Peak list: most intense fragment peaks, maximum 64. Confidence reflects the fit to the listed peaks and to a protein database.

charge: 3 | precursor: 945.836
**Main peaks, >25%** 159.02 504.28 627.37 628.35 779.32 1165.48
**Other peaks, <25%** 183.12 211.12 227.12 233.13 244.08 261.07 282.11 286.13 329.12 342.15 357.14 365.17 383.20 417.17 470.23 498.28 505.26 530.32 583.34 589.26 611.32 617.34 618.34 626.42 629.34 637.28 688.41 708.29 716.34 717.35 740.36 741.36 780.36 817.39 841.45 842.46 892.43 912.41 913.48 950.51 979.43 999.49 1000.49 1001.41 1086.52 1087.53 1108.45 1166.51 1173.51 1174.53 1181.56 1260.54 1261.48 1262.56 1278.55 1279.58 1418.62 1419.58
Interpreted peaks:
627.37: y5
159.02: imm W
504.28: b4
628.35: y5 iso1
1086.52: y10
740.36: y6
617.34: b5
1173.51: y11
417.17: y3
233.13: a2
841.45: y7
999.49: y9
1174.53: y11 iso1
912.41: y8
286.13: y2
261.07: b2
741.36: y6 iso1
505.26: b4 iso1
1087.53: y10 iso1
618.34: b5 iso1
1000.49: y9 iso1
716.34: b6
1419.58: y14 iso1
1418.62: y14
913.48: y8 iso1
1181.56: b11-H2O
688.41: a6
817.39: b7
530.32: y4
1260.54: y12
Ranking:
#1 FLWGIVTPLATAFGTSSSSATLPLMMK(+8.01) (prob. 0.99)
Calculated monoisotopic mass: 2834.4842 Da; Intensity explained: 54%; Backbone bonds with an ion: 17 of 26; Order taken from the database: F1-L2, W3-G4, P8-F13, G14-T15, M26-K27

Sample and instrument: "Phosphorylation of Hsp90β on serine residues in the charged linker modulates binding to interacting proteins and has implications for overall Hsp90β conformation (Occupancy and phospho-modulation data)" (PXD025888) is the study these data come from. Species of origin: Homo sapiens. Mass spectrometer: Orbitrap Fusion. Expect fragment mass errors of up to 0.5 m/z.